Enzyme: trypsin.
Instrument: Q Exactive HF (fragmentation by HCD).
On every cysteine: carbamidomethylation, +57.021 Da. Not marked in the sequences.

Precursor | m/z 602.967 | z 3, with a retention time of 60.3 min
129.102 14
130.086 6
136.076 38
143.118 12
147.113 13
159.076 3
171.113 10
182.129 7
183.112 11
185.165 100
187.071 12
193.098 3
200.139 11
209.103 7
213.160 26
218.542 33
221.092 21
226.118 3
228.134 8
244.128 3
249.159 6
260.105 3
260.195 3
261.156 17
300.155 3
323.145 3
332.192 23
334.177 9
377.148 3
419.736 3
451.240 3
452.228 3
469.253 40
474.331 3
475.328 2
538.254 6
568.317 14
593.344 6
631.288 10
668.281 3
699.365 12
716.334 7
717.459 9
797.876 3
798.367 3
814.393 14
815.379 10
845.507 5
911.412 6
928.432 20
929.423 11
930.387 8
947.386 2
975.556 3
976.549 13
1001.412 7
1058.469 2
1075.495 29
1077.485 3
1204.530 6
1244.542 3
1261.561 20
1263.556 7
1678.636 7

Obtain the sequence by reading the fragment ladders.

Charge 3+ and m/z 602.967 put the neutral mass of the precursor at 1805.879 Da.

The y-ion series, read from the C-terminus, with a start of 19.018 (water plus a proton):
y1 147.113: +128.095 = K
y2 261.156: +114.043 = N
y3 332.192: +71.036 = A
y4 469.253: +137.061 = H
y5 568.317: +99.064 = V
y6 699.365: +131.048 = M
y7 814.393: +115.028 = D
y8 928.432: +114.039 = N
y9 1075.495: +147.063 = F
y10 1204.530: +129.035 = E
y11 1261.561: +57.031 = G
What is left from the last y ion to MH+: 545.33 = unidentified residues

Result: <gap 545.33>GEFNDMVHANK, incomplete where a mass is shown.

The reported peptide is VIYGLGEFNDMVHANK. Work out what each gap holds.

- VIYGL: calculated 545.321, observed 545.33
Its calculated mass is 1805.877 Da, and the precursor gives 1805.879.

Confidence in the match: 0.99
Ion assignments:
129.10  y1-H2O
130.09  y1-NH3
136.08  imm. Y
143.12  internal-GL-CO
147.11  y1
159.08  internal-GE-CO
171.11  internal-GL
185.17  a2
187.07  internal-GE
193.10  internal-YG-CO
209.10  internal-HA
213.16  b2
221.09  internal-YG
228.13  internal-GLG
244.13  y2-NH3
261.16  y2
300.16  internal-LGE
323.15  internal-HAN
332.19  y3
334.18  internal-IYG
377.15  internal-FND
451.24  y4-H2O
452.23  y4-NH3
469.25  y4
538.25  y9++
568.32  y5
631.29  y11++
699.37  y6
716.33  y13++
797.88  y14++
814.39  y7
911.41  y8-NH3
928.43  y8
1058.47  y9-NH3
1075.50  y9
1204.53  y10
1244.54  y11-NH3
1261.56  y11